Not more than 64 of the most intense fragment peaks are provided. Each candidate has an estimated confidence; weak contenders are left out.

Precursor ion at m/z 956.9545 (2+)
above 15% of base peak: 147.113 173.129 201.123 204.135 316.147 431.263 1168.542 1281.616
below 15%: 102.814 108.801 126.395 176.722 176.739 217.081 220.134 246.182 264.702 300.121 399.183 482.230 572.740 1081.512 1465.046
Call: TVDTTNISETDFDEVVK
P(correct): 0.90
Elemental formula: C81H129N19O34
Theoretical neutral mass: 1911.8949 Da
Error: -0.3 ppm
Precursor neutral mass: 1911.894 Da
Assigned peaks:
  147.113 y1
  173.129 a2
  201.123 b2
  217.081 internal DT
  246.182 y2
  316.147 b3
  399.183 b4-H2O
  1081.512 y9
  1168.542 y10
  1281.616 y11

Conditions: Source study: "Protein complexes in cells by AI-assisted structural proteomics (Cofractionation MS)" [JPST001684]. Species: Bacillus subtilis subsp. subtilis str. 168. The sample: strain: 168. Peptides were generated by digestion with trypsin. The measurements were made on Q Exactive.